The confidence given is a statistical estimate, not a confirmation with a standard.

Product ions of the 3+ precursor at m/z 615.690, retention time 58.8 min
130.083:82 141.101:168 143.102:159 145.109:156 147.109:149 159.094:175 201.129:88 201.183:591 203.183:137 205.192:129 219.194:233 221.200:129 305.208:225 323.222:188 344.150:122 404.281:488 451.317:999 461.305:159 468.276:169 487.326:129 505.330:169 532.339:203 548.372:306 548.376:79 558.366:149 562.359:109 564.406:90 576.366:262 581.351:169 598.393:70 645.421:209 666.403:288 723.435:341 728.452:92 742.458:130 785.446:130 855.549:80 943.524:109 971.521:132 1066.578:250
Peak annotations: 451.317 is y_1, 404.281 is b_1, 723.435 is b_4, 548.372 is a_3, 666.403 is y_3, 576.366 is b_3, 1066.578 is b_7, 505.330 is b_2, 558.366 is b_3-18, 487.326 is b_2-18, 562.359 is y_2-17
Proposed peptide: (itraq8)-VTAFLDDLSQK(itraq8)
How sure: 99%
Formula: C69[13C]14H137N19[15N]2O25
Calculated monoisotopic mass: 1844.0505 Da
Share of listed intensity explained: 43%
Backbone bonds with an ion: 7 of 10
From protein: Neurolysin, mitochondrial (NLN, Q9BYT8)
Residues: 315-325
Organism: Homo sapiens
Order not fixed by the main ion series: L5-D7, S9-Q10

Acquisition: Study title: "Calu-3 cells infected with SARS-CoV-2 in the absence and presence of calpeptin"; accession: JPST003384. Species: Homo sapiens. Recorded for this sample: strain: Calu-3; material: cells. Proteins were proteolysed with trypsin. Acquisition instrument: TripleTOF 5600.